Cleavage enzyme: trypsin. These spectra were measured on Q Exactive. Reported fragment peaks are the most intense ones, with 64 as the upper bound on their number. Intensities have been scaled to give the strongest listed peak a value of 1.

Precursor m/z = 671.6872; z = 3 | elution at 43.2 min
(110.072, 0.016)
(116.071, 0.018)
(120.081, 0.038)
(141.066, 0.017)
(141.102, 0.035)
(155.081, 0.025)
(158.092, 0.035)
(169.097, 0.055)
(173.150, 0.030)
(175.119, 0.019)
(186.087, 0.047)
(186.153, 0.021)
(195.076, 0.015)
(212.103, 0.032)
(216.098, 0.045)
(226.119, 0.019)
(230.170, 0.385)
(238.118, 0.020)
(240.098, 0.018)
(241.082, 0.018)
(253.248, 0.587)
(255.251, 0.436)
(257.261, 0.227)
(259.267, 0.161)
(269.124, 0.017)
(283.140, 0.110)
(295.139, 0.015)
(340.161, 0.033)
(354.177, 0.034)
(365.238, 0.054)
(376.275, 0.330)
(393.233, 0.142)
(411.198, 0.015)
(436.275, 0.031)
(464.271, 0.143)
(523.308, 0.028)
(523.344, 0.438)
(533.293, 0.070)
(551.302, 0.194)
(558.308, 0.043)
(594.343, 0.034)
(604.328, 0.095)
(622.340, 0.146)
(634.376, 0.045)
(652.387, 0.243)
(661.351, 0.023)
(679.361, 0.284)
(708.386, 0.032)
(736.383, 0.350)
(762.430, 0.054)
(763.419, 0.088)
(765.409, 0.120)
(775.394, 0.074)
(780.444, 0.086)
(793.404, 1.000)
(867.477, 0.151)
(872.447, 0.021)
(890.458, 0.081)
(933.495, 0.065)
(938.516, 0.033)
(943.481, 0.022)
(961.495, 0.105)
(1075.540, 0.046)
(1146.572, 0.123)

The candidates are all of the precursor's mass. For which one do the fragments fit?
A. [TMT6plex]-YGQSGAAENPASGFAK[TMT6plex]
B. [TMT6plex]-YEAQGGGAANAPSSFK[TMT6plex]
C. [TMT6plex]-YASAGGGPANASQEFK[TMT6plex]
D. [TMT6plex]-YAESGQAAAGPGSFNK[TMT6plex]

It is C, [TMT6plex]-YASAGGGPANASQEFK[TMT6plex].

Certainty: 99%
What each peak is: 376.275: y1+ | 523.344: y2+ | 652.387: y3+ | 780.444: y4+ | 867.477: y5+ | 938.516: y6+ | 775.394: y14++ | 393.233: b1+ | 464.271: b2+ | 551.302: b3+ | 622.340: b4+ | 679.361: b5+ | 736.383: b6+ | 793.404: b7+ | 890.458: b8+ | 961.495: b9+ | 1075.540: b10+ | 1146.572: b11+ | 634.376: y3-H2O+ | 762.430: y4-H2O+ | 763.419: y4-NH3+ | 533.293: b3-H2O+ | 604.328: b4-H2O+ | 661.351: b5-H2O+ | 872.447: b8-H2O+ | 943.481: b9-H2O+ | 365.238: a1+ | 436.275: a2+ | 523.308: a3+ | 594.343: a4+ | 708.386: a6+ | 765.409: a7+ | 933.495: a9+ | 141.102: PA-CO internal | 155.081: GP internal | 158.092: AN-CO internal | 169.097: PA internal | 186.087: AN internal | 212.103: GGP internal | 216.098: SQ internal | 226.119: GPA internal | 269.124: GGGP internal | 283.140: PAN internal | 340.161: GPAN internal | 354.177: PANA internal | 120.081: imm. F | 230.170: tag ion